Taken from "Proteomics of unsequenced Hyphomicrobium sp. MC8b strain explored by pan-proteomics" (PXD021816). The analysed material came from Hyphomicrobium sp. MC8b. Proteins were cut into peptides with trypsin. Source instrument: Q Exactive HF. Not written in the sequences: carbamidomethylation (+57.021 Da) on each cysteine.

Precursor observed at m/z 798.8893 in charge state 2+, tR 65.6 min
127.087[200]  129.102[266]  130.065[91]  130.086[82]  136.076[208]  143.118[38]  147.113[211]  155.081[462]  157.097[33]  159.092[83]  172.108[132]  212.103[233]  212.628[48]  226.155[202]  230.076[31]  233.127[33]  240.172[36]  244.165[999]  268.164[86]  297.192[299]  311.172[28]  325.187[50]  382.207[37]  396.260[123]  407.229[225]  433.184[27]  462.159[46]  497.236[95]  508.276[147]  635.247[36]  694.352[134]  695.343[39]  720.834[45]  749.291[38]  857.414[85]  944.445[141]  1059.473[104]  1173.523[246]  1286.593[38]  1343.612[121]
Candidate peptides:
#1 VGPGLNDSYWTYPK (99%)
Theoretical neutral mass: 1595.7620 Da; Intensity explained: 82%; Cleavages seen: 12 of 13; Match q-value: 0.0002; Order not shown by the fragments: V1-G2
Identified fragments: 127.09 int GP-CO; 129.10 a2+; 130.09 y1-NH3+; 136.08 imm(Y); 147.11 y1+; 155.08 int GP; 157.10 b2+; 159.09 imm(W); 212.10 int GPG; 226.16 a3+; 230.08 int ND; 244.17 y2+; 268.16 int PGL; 311.17 b4+; 325.19 int GPGL; 382.21 int PGLN; 407.23 y3+; 497.24 int PGLND; 508.28 y4+; 694.35 y5+; 720.83 y12++; 857.41 y6+; 944.45 y7+; 1059.47 y8+; 1173.52 y9+; 1286.59 y10+; 1343.61 y11+